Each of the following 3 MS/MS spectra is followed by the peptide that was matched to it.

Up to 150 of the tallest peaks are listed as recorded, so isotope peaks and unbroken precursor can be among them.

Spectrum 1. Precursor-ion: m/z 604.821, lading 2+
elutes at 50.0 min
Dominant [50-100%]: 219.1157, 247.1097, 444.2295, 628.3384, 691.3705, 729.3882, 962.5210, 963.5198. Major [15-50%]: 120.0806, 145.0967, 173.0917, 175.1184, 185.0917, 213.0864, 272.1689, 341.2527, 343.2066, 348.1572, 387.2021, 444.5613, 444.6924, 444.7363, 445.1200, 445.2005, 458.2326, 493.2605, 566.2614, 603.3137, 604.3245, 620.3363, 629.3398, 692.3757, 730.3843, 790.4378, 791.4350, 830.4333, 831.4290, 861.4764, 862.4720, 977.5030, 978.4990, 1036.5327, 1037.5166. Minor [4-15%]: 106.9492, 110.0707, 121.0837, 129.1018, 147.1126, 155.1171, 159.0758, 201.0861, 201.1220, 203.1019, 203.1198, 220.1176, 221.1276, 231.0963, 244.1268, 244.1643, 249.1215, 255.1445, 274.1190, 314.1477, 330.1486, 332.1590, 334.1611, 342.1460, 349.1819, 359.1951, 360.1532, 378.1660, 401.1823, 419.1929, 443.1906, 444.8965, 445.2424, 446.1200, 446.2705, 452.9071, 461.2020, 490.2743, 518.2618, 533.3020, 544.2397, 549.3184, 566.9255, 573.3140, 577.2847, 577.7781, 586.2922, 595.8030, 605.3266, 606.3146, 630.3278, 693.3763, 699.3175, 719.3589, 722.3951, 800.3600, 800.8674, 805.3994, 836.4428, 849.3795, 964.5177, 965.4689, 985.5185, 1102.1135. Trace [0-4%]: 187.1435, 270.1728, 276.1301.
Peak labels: y1+ +R at 175.1184, y3+ +SS at 349.1819, y5+ +AL at 533.3020, y6+ +S at 620.3363, y7+ +A at 691.3705, y8+ +V at 790.4378, y9+ +A at 861.4764, y10+ +T at 962.5210, b2+ +M[Oxidation]V at 247.1097, b3+ +T at 348.1572, b4+ +A at 419.1929, b5+ +V at 518.2618, y3-NH3+ at 332.1590, b3-H2O+ at 330.1486, b4-H2O+ at 401.1823, a2+ at 219.1157, a2+ 13C at 220.1176, y7+ 13C at 692.3757, y7+ 13C2 at 693.3763, y8+ 13C at 791.4350, y9+ 13C at 862.4720, y10+ 13C at 963.5198, y10+ 13C2 at 964.5177
Leading candidate: M[Oxidation]VTAVASALSSR
Probability correct: 0.99
Share of listed intensity explained: 34%
Apparently also in the isolation window: ETFTTGLDAPR (2+, m/z 604.30): b2+ at 231.0963, y2+ at 272.1689, y3+ at 343.2066, b3+ at 378.1660, y4+ at 458.2326, y6+ at 628.3384, y7+ at 729.3882, y8+ at 830.4333, y9+ at 977.5030

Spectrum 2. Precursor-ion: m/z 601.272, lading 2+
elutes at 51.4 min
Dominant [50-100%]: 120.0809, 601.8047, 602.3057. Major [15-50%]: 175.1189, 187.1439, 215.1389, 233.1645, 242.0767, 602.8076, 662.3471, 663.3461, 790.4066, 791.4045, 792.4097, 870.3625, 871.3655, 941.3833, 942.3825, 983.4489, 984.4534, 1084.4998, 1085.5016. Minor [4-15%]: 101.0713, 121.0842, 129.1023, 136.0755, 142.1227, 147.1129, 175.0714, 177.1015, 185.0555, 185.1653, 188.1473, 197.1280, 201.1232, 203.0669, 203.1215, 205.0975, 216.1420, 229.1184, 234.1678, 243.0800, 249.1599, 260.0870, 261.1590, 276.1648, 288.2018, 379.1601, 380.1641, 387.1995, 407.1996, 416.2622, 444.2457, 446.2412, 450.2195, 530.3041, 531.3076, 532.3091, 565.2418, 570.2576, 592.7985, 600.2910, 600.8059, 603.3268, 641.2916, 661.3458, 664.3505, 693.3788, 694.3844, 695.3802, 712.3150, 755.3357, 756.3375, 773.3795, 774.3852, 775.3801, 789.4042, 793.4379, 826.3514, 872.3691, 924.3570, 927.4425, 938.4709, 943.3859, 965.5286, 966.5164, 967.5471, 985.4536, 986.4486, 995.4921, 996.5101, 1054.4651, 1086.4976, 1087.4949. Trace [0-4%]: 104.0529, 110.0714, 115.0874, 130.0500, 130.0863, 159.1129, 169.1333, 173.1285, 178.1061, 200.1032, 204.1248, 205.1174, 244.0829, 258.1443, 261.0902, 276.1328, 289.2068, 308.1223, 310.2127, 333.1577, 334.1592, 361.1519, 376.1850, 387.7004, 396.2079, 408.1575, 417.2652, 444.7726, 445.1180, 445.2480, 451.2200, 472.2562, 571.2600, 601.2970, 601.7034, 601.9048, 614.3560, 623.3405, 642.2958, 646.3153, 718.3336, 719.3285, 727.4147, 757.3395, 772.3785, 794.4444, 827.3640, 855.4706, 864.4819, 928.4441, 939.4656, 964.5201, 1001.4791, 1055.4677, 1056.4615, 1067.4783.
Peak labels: y1+ +K at 147.1129, y4+ +SSE at 450.2195, y5+ +D at 565.2418, y6+ +F at 712.3150, y7+ +N at 826.3514, y8+ +D at 941.3833, y9+ +L at 1054.4651, b2+ +FL at 261.1590, b3+ +D at 376.1850, y1-H2O+ at 129.1023, y1-NH3+ at 130.0863, y2-H2O+ at 258.1443, y8-NH3+ at 924.3570, a2+ at 233.1645, imm(F) at 120.0809, imm(F) 13C at 121.0842, a2+ 13C at 234.1678, y4+ 13C at 451.2200, y8+ 13C at 942.3825, y8+ 13C2 at 943.3859, y9+ 13C at 1055.4677
Leading candidate: FLDNFDSSEK
Probability correct: 0.99
Share of listed intensity explained: 21%

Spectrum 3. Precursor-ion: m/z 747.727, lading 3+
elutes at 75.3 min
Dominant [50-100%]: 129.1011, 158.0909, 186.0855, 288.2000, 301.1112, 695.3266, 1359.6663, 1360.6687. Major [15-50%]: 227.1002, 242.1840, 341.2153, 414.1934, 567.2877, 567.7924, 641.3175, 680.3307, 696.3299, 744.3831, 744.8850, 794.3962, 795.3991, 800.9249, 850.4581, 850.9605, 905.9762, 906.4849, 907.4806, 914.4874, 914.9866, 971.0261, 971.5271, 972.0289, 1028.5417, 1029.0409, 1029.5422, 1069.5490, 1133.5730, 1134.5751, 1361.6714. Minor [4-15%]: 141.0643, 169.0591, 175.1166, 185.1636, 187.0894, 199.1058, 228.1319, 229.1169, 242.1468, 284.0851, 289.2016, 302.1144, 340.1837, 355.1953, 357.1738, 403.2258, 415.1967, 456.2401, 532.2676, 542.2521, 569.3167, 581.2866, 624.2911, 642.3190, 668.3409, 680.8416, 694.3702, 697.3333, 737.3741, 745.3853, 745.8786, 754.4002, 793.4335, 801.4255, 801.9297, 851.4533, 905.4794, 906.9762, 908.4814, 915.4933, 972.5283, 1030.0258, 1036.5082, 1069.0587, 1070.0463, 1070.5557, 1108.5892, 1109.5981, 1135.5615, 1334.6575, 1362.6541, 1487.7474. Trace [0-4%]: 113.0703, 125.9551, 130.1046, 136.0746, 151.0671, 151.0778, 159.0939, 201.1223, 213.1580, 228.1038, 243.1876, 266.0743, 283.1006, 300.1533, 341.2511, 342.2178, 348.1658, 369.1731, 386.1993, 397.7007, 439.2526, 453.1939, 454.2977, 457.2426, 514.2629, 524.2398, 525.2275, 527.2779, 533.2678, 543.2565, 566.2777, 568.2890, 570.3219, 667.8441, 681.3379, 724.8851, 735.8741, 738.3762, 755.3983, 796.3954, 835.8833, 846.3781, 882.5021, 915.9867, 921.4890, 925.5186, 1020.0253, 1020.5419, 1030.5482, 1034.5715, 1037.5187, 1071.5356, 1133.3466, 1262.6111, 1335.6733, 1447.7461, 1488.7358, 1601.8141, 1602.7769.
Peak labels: y1+ +R at 175.1166, y2+ +L at 288.2000, y3+ +D at 403.2258, y4+ +E at 532.2676, y5+ +Y at 695.3266, y5++ at 348.1658, y6+ +V at 794.3962, y6++ at 397.7007, y7+ +L at 907.4806, y9+ +PE at 1133.5730, y9++ at 567.2877, y10+ +E at 1262.6111, y11+ +P at 1359.6663, y11++ at 680.3307, y12+ +K at 1487.7474, y12++ at 744.3831, y13++ +L at 800.9249, y14++ +V at 850.4581, y15++ +Q at 914.4874, y16++ +L at 971.0261, y17++ +D at 1028.5417, b2+ +NA at 186.0855, b3+ +D at 301.1112, b4+ +L at 414.1934, b5+ +Q at 542.2521, b6+ +V at 641.3175, b7+ +L at 754.4002, b8+ +K at 882.5021, b10+ +PE at 1108.5892, b12++ +PE at 667.8441, y3-NH3+ at 386.1993, y12-NH3++ at 735.8741, y15-H2O++ at 905.4794, y15-NH3++ at 905.9762, y17-NH3++ at 1020.0253, b2-NH3+ at 169.0591, b3-H2O+ at 283.1006, b3-NH3+ at 284.0851, b5-H2O+ at 524.2398, b5-NH3+ at 525.2275, b6-NH3+ at 624.2911, b7-NH3+ at 737.3741, a2+ at 158.0909, int. VL-CO at 185.1636, int. PE-CO at 199.1058, int. DL-CO at 201.1223, int. VL at 213.1580, int. PE at 227.1002, int. QV at 228.1319, int. DL at 229.1169, int. LQ at 242.1468, int. LK at 242.1840, int. ADL at 300.1533, int. PEL at 340.1837, int. LQV at 341.2153, int. VLK at 341.2511, int. KPE at 355.1953, int. DLQ at 357.1738, int. PELV at 439.2526, int. PEPE at 453.1939, int. LQVL at 454.2977, int. DLQV at 456.2401, int. PEPEL at 566.2777, imm(Y) at 136.0746, a2+ 13C at 159.0939, b2+ 13C at 187.0894, int. PE 13C at 228.1038, int. LK 13C at 243.1876, y2+ 13C at 289.2016, b3+ 13C at 302.1144, int. LQV 13C at 342.2178, b4+ 13C at 415.1967, int. DLQV 13C at 457.2426, y4+ 13C at 533.2678, b5+ 13C at 543.2565, y9++ 13C at 567.7924, y9++ 13C2 at 568.2890, b6+ 13C at 642.3190, y5+ 13C at 696.3299, y5+ 13C2 at 697.3333, b7-NH3+ 13C at 738.3762, y12++ 13C at 744.8850, y12++ 13C2 at 745.3853, b7+ 13C at 755.3983, y6+ 13C at 795.3991, y6+ 13C2 at 796.3954, y13++ 13C at 801.4255, y13++ 13C2 at 801.9297, y14++ 13C at 850.9605, y15-NH3++ 13C at 906.4849, y7+ 13C at 908.4814, y15++ 13C at 914.9866, y15++ 13C2 at 915.4933, y15++ 13C3 at 915.9867, y16++ 13C at 971.5271, y16++ 13C2 at 972.0289, y16++ 13C3 at 972.5283, y17++ 13C at 1029.0409, y17++ 13C2 at 1029.5422, b10+ 13C at 1109.5981, y9+ 13C at 1134.5751, y11+ 13C at 1360.6687, y11+ 13C2 at 1361.6714
Leading candidate: NADLQVLKPEPELVYEDLR
Probability correct: 0.99
Share of listed intensity explained: 86%

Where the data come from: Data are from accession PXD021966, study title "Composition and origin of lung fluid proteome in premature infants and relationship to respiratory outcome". Taxonomy: Homo sapiens. Global proteomics of tracheal aspirate and plasma from intubated extremely premature infants with lung injury, to find the composition and origin of lung fluid proteins and candidate biomarkers of later respiratory outcome. This deposit contains tracheal aspirate and plasma runs from different infants. Proteolysis was carried out with trypsin. Instrument used: Q Exactive. Fragmentation used: HCD.